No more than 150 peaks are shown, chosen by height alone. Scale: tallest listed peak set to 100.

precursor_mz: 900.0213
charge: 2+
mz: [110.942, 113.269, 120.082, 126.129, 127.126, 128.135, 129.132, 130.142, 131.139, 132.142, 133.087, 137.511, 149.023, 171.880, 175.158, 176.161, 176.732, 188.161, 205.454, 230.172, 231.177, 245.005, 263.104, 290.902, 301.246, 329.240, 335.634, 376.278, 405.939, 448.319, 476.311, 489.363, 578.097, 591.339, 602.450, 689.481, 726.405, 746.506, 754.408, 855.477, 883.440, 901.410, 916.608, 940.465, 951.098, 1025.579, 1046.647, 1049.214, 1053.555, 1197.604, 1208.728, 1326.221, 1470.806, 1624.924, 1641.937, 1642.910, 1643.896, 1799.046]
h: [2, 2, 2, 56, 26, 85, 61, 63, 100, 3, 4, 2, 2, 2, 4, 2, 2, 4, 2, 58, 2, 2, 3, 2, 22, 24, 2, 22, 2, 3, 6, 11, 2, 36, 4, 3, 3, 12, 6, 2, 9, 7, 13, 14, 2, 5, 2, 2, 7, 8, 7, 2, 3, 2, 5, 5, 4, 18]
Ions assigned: y1 at 376.278, y2 at 489.363, y3 at 602.450, y4 at 689.481, y5 at 746.506, y7 at 916.608, y9 at 1208.728, y11 at 1470.806, b1 at 329.240, b2 at 476.311, b3 at 591.339, b4 at 754.408, b5 at 883.440, b6 at 940.465, b7 at 1053.555, b9 at 1197.604, a1 at 301.246, a2 at 448.319, a4 at 726.405, p at 1799.046, int. FD at 263.104, imm. F at 120.082, tag ion at 230.172, reporter at 126.129, reporter at 127.126, reporter at 128.135, reporter at 129.132, reporter at 130.142, reporter at 131.139, reporter iso1 at 132.142, tag ion iso1 at 231.177
Leading candidate: (+229.16)-VFDYEGLGSLLK(+229.16)
Assignment confidence: near certain
PTMs: a TMT 6/10/11-plex tag on the N-terminus and a TMT 6/10/11-plex tag on K12 | Molecular formula: C79[13C]8H137N15[15N]2O23 | Mass error: -0.1 ppm | Explained intensity: 90% | Bonds covered: 11 of 11 | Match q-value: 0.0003 | Protein match: Dedicator of cytokinesis protein 5 (Dock5, B2RY04) | Position in protein: 1332-1343 | Species: Mus musculus

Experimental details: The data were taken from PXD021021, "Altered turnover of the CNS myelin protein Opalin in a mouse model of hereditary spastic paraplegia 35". Derived from Mus musculus. Recorded for this sample: material: brain myelin; mixed conditions: wild type and FA2H knockout at 6, 13 and 17 months. Digest: trypsin. MS instrument: LTQ Orbitrap Velos. Fragment peaks have been charge-reduced to 1+ wherever their charge could be determined.